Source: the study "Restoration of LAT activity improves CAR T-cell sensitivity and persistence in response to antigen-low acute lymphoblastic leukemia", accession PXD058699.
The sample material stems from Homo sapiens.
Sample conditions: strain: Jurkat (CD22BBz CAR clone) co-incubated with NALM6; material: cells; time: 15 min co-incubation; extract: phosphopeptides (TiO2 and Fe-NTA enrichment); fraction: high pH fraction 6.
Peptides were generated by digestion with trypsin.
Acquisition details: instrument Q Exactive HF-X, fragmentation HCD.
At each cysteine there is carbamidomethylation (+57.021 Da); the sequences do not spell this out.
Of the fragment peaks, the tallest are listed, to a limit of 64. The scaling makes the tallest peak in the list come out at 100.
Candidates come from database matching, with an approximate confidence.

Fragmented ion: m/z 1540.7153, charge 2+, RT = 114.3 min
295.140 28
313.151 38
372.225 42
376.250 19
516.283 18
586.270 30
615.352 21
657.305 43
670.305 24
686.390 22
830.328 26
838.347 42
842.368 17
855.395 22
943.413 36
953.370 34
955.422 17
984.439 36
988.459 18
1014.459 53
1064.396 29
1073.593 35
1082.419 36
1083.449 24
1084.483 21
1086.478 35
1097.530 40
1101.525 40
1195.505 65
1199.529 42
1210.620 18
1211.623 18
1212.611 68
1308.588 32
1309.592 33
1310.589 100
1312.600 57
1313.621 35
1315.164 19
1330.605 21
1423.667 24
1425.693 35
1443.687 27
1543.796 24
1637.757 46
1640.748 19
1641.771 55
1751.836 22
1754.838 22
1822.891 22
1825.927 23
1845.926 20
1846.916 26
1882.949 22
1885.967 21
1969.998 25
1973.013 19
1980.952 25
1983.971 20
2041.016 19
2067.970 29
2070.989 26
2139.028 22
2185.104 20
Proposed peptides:
1. VEEPSQCLASGTAISELIIEDNNAS(+79.97)PQK 90%
Modifications: phosphorylation on S25; Theoretical neutral mass: 3079.4057 Da; Error: +3.4 ppm; Explained intensity: 52%; Bonds covered: 13 of 27; Source protein: Telomere-associated protein RIF1 (RIF1, Q5UIP0); Neutral mass: 3079.416 Da
Peak annotations:
295.140 28 internal PSQ-18
313.151 38 internal PSQ
372.225 42 y3
376.250 19 unknown
516.283 18 unknown
586.270 30 internal PSQCL
615.352 21 unknown
657.305 43 internal PSQCLA
670.305 24 b6
686.390 22 unknown
830.328 26 b7
838.347 42 y7
842.368 17 unknown
855.395 22 y8-98
943.413 36 b8
953.370 34 y8
955.422 17 unknown
984.439 36 y9-98
988.459 18 unknown
1014.459 53 b9
1064.396 29 y9-18
1073.593 35 unknown
1082.419 36 y9
1083.449 24 unknown
1084.483 21 unknown
1086.478 35 unknown
1097.530 40 y10-98
1101.525 40 unknown
1195.505 65 y10
1199.529 42 unknown
1210.620 18 y11-98
1211.623 18 y11-98 isotope
1212.611 68 unknown
1308.588 32 y11
1309.592 33 y11 isotope
1310.589 100 unknown
1312.600 57 b13-18
1313.621 35 y24^2+
1315.164 19 unknown
1330.605 21 b13
1423.667 24 unknown
1425.693 35 b14-18
1443.687 27 b14
1543.796 24 unknown
1637.757 46 y14
1640.748 19 unknown
1641.771 55 b16-18
1751.836 22 unknown
1754.838 22 b17-18
1822.891 22 unknown
1825.927 23 unknown
1845.926 20 unknown
1846.916 26 unknown
1882.949 22 unknown
1885.967 21 unknown
1969.998 25 unknown
1973.013 19 unknown
1980.952 25 unknown
1983.971 20 unknown
2041.016 19 unknown
2067.970 29 unknown
2070.989 26 unknown
2139.028 22 unknown
2185.104 20 unknown